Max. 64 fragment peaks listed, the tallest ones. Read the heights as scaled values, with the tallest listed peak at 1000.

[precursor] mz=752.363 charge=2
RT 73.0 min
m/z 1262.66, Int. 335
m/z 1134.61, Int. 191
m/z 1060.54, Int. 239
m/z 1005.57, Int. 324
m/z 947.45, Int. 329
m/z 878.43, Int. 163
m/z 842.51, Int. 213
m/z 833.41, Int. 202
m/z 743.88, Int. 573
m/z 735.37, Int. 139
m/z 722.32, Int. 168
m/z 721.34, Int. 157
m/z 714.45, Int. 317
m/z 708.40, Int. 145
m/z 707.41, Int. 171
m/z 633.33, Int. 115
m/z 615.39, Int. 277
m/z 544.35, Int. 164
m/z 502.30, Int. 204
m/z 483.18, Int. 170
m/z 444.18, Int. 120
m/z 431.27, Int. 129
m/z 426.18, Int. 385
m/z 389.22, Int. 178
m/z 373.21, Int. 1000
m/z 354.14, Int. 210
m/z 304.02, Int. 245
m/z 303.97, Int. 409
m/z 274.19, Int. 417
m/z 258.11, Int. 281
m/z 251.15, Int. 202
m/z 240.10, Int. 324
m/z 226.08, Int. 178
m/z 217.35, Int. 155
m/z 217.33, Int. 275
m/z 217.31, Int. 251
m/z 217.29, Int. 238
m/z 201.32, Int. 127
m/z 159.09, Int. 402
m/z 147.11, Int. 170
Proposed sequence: EQWLNSMEIPEK (99%)
Mods: none | Chemical formula: C66H102N16O22S | Backbone bonds with an ion: 6 of 11 | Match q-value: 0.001 | From protein: Spectrin beta chain (sptbn1, A0AB13A3L2) | Organism: Danio rerio | Precursor neutral mass: 1502.711 Da | Order taken from the database: E1-Q2, S6-I9, P10-E11
Peak labels:
m/z 1262.66, Int. 335 (none)
m/z 1134.61, Int. 191 (none)
m/z 1060.54, Int. 239 (y9)
m/z 1005.57, Int. 324 (none)
m/z 947.45, Int. 329 (y8)
m/z 878.43, Int. 163 (none)
m/z 842.51, Int. 213 (none)
m/z 833.41, Int. 202 (y7)
m/z 743.88, Int. 573 (none)
m/z 735.37, Int. 139 (none)
m/z 722.32, Int. 168 (none)
m/z 721.34, Int. 157 (none)
m/z 714.45, Int. 317 (none)
m/z 708.40, Int. 145 (none)
m/z 707.41, Int. 171 (none)
m/z 633.33, Int. 115 (none)
m/z 615.39, Int. 277 (none)
m/z 544.35, Int. 164 (none)
m/z 502.30, Int. 204 (none)
m/z 483.18, Int. 170 (none)
m/z 444.18, Int. 120 (b3)
m/z 431.27, Int. 129 (none)
m/z 426.18, Int. 385 (b3-H2O)
m/z 389.22, Int. 178 (none)
m/z 373.21, Int. 1000 (y3)
m/z 354.14, Int. 210 (none)
m/z 304.02, Int. 245 (none)
m/z 303.97, Int. 409 (none)
m/z 274.19, Int. 417 (none)
m/z 258.11, Int. 281 (b2)
m/z 251.15, Int. 202 (none)
m/z 240.10, Int. 324 (b2-H2O)
m/z 226.08, Int. 178 (none)
m/z 217.35, Int. 155 (none)
m/z 217.33, Int. 275 (none)
m/z 217.31, Int. 251 (none)
m/z 217.29, Int. 238 (none)
m/z 201.32, Int. 127 (none)
m/z 159.09, Int. 402 (imm(W))
m/z 147.11, Int. 170 (y1)
Probably mixed in: QNQEYQVLLDVR, charge 2, m/z 752.89; its peaks: 274.19 [y2]; 389.22 [y3]; 502.30 [y4]; 714.45 [y6]; 842.51 [y7]; 1005.57 [y8]; 1134.61 [y9]

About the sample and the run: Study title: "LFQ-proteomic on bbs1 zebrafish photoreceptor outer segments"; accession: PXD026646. Origin (species): Danio rerio. Outer segments isolated from dissected retinae, sucrose gradient enrichment, iST kit digestion (trypsin), iRT spike-in; nanoLC C18 (M-Class) on Q Exactive HF-X, DDA top20 HCD, label-free quantification. Experimental condition: material: photoreceptor outer segments (retina); genotype: bbs1 knockout; time: adult, 5 months; extract: sucrose gradient enriched outer segments. Proteins were digested with trypsin. Fragmentation type: HCD.